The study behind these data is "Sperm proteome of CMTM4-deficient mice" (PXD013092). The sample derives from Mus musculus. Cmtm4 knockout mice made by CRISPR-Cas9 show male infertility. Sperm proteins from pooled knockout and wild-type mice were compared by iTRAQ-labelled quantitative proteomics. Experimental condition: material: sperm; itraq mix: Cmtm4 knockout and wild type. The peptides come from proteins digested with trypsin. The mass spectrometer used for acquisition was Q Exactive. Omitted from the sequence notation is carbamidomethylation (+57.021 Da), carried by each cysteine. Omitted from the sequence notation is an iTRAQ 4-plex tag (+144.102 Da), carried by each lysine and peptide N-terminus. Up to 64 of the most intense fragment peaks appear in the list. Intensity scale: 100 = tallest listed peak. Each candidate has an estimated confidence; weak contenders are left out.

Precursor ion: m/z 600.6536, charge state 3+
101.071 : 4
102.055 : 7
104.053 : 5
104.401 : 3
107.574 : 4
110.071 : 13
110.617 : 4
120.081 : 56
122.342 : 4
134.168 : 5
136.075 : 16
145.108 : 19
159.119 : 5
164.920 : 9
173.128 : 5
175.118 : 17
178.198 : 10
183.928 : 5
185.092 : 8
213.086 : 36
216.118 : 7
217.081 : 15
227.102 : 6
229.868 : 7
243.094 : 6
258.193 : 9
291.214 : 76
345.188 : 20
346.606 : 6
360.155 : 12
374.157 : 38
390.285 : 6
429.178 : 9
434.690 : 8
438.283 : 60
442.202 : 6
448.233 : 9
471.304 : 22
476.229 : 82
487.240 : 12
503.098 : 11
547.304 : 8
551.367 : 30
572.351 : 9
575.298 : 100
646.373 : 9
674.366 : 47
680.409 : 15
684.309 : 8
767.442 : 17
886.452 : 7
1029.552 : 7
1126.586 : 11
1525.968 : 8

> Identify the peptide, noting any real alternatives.
AEMVVPDFSELFK
Estimated confidence: secure
Alternatives: nothing close

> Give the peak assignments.
y1 at 291.214, y2 at 438.283, y3 at 551.367, y4 at 680.409, y5 at 767.442, y8 at 1126.586, b2 at 345.188, b3 at 476.229, b4 at 575.298, b5 at 674.366, b7 at 886.452, a3 at 448.233, a4 at 547.304, a5 at 646.373, int PD-CO at 185.092, int PD at 213.086, int SE at 217.081, int PDF at 360.155, immonium E at 102.055, immonium M at 104.053, immonium F at 120.081, whole tag at 145.108

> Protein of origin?
Endoplasmic reticulum transmembrane helix translocase (Atp13a1, Q9EPE9), residues 224 to 236 (not unique: other genes encoding it, 1).